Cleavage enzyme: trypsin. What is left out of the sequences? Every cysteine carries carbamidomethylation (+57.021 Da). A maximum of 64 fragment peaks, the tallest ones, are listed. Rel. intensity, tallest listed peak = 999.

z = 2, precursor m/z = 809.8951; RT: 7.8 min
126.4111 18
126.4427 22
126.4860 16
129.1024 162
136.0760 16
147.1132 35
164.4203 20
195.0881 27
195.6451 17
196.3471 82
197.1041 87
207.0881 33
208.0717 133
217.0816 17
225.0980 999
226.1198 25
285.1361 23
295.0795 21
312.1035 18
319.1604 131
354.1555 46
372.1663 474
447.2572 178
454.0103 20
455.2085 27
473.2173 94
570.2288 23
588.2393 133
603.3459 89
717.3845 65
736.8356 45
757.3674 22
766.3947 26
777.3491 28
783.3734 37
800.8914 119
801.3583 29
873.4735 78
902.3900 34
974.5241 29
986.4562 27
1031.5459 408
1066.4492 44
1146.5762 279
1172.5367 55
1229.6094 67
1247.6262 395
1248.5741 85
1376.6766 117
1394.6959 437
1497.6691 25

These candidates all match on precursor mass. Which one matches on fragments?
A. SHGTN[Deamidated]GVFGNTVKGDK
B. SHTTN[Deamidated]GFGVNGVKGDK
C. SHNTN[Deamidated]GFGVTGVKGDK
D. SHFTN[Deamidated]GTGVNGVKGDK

Answer D: SHFTN[Deamidated]GTGVNGVKGDK. The b and y ions that match come to 8 for A, 11 for B, 8 for C and 18 for D.

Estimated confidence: 99%
Identified fragments: 129.1024 is y1-H2O+, 147.1132 is y1+, 197.1041 is a2+, 207.0881 is b2-H2O+, 217.0816 is int(TN[Deamidated]), 225.0980 is b2+, 285.1361 is int(HF), 319.1604 is y3+, 354.1555 is b3-H2O+, 372.1663 is b3+, 447.2572 is y4+, 455.2085 is b4-H2O+, 473.2173 is b4+, 570.2288 is b5-H2O+, 588.2393 is b5+, 603.3459 is y6+, 717.3845 is y7+, 736.8356 is b15++, 757.3674 is y15-H2O++, 800.8914 is prec-H2O++, 873.4735 is y9+, 902.3900 is b9+, 974.5241 is y10+, 1031.5459 is y11+, 1146.5762 is y12+, 1172.5367 is b12+, 1229.6094 is y13-H2O+, 1247.6262 is y13+, 1376.6766 is y14-H2O+, 1394.6959 is y14+